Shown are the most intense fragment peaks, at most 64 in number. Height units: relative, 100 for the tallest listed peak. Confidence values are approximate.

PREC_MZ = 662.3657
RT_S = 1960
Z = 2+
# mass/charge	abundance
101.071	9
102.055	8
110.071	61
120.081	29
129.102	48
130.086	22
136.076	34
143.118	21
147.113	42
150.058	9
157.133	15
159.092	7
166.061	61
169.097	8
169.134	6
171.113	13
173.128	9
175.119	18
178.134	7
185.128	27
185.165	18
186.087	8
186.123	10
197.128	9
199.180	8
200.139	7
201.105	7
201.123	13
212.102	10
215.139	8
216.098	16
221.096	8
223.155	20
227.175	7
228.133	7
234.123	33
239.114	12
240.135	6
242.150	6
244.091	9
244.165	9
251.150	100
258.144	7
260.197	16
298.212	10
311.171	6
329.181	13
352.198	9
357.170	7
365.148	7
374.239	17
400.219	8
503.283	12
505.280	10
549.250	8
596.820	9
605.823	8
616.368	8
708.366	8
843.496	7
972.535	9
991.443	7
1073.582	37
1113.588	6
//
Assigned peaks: 102.055: immonium E | 110.071: immonium H | 129.102: y1-H2O | 130.086: y1-NH3 | 147.113: y1 | 223.155: a2 | 251.150: b2 | 260.197: y2 | 352.198: b3 | 374.239: y3 | 503.283: y4 | 596.820: y10-H2O++ | 605.823: y10++ | 616.368: y5 | 708.366: b6 | 843.496: y7 | 972.535: y8 | 1073.582: y9
Possible peptides:
- LHTENLLENLK (99%)
Molecular formula: C58H98N16O19 | Intensity explained: 43% | Backbone bonds with an ion: 9 of 10 | Protein: Coiled-coil domain-containing protein 153 (PCOR1329_LOCUS8532, A0ABN9Q3R9) | Location: 76-86 | Precursor neutral mass: 1322.717 Da | Stretches of unproven order: N5-L6

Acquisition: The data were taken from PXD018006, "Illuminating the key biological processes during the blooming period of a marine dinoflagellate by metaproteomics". The sample was sourced from Prorocentrum donghaiense. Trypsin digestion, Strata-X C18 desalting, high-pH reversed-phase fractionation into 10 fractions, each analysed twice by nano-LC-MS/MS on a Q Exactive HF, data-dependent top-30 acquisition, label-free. Conditions of this sample: material: cells (field phytoplankton); setting: coastal sea, dinoflagellate bloom area; extract: tryptic peptides, high-pH reversed-phase fraction. The digest was prepared with trypsin. How were the spectra acquired? On Q Exactive HF, using HCD.